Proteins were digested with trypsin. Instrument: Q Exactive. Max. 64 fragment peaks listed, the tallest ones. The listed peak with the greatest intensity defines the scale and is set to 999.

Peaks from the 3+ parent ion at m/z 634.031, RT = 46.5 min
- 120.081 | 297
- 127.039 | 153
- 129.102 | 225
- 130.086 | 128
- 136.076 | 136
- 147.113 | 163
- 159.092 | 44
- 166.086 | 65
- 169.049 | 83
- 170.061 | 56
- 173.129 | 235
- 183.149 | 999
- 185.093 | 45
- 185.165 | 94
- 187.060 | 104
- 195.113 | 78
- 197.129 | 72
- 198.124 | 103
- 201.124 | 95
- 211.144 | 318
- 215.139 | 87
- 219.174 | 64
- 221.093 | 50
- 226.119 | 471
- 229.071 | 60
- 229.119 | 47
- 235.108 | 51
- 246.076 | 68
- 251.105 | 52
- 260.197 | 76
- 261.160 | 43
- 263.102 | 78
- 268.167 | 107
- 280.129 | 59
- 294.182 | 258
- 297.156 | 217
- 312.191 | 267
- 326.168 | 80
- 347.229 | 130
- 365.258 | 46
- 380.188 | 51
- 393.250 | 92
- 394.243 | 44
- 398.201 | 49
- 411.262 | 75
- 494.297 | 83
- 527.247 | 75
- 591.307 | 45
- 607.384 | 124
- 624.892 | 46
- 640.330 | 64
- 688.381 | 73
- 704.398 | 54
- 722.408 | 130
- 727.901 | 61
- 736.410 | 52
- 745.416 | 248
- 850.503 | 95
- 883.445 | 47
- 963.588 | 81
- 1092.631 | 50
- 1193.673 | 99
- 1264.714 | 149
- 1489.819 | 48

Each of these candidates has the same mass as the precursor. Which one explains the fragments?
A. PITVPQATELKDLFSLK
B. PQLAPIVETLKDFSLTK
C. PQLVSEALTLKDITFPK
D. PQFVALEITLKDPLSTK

Selected: A, PITVPQATELKDLFSLK. The number of matched b and y ions is 16 for A, 2 for B, 2 for C and 2 for D.

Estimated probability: 99%
Fragment matches:
ion	m/z
immonium F	120.08
y1-H2O+	129.10
y1-NH3+	130.09
y1+	147.11
internal TV-CO	173.13
a2+	183.15
internal VP	197.13
internal PQ-CO	198.12
internal TV	201.12
b2+	211.14
internal IT	215.14
internal PQ	226.12
internal DL	229.12
internal FS	235.11
y2+	260.20
internal LF	261.16
b3-H2O+	294.18
internal PQA	297.16
b3+	312.19
y3+	347.23
b4-H2O+	393.25
internal PQAT	398.20
b4+	411.26
y4+	494.30
internal PQATE	527.25
y5+	607.38
internal PQATEL	640.33
y12-NH3++	688.38
y6-H2O+	704.40
y6+	722.41
y13-H2O++	736.41
y13++	745.42
y7+	850.50
y8+	963.59
y9+	1092.63
y10+	1193.67
y11+	1264.71
y13+	1489.82